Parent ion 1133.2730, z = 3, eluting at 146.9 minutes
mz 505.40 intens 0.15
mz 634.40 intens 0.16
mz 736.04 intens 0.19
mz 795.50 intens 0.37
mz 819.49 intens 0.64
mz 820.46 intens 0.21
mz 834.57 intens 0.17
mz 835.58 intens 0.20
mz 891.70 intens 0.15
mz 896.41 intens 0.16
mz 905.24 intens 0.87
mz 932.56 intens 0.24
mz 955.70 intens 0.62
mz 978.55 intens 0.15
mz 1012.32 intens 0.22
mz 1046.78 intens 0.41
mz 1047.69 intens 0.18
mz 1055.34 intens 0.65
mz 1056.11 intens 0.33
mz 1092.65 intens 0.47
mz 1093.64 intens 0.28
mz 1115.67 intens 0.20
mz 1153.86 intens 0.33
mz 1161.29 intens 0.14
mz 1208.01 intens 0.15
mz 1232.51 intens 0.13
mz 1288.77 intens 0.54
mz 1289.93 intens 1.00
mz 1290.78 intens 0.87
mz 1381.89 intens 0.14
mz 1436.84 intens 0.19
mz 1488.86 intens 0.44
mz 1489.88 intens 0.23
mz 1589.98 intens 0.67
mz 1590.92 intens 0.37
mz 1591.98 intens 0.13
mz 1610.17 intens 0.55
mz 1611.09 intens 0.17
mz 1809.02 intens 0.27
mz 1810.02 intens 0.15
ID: (+229.16)-FGLSSGLSNPVSLTPFQFGVSNLGQEEK(+229.16)
Estimated confidence: 99%
Not ruled out: -
Modifications: a TMT 6/10/11-plex tag on the N-terminus and a TMT 6/10/11-plex tag on K28
Chemical formula: C148[13C]8H243N35[15N]2O47
Monoisotopic mass: 3396.7971 Da
Mass error: +0.0 ppm
Cleavages seen: 12 of 27
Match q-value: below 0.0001
Protein: Nuclear pore complex protein Nup153 (NUP153, P49790)
Protein's organism: Homo sapiens
Measured neutral mass: 3396.797 Da
Stretches of unproven order: F1-L7, P10-V11, P15-Q17, G19-N22, G24-E26, E27-K28
Peak annotations: 1289.93 = y10 or b23^2 | 905.24 = y14^2 | 1589.98 = b14 | 1055.34 = b18^2 | 819.49 = y5 | 955.70 = y15^2 | 1288.77 = b11 | 1092.65 = b9 | 1488.86 = b13 | 795.50 = b14^2 | 1590.92 = b14+i | 1153.86 = y19^2 | 1093.64 = b9+i | 1809.02 = y14 | 932.56 = y6 | 1489.88 = b13+i | 1012.32 = y16^2 | 820.46 = y5+i | 1115.67 = y8-18 | 1436.84 = y11 | 634.40 = y3 or b4 | 978.55 = b8 | 1810.02 = y14+i | 505.40 = y2 | 891.70 = b7

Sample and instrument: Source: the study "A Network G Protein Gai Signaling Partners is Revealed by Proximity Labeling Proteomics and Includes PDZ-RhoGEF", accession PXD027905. The specimen is from Homo sapiens. The protease used was trypsin. Instrument: Orbitrap Fusion (fragmentation by CID). Fragments were measured at unit resolution, so match them within 0.5 m/z.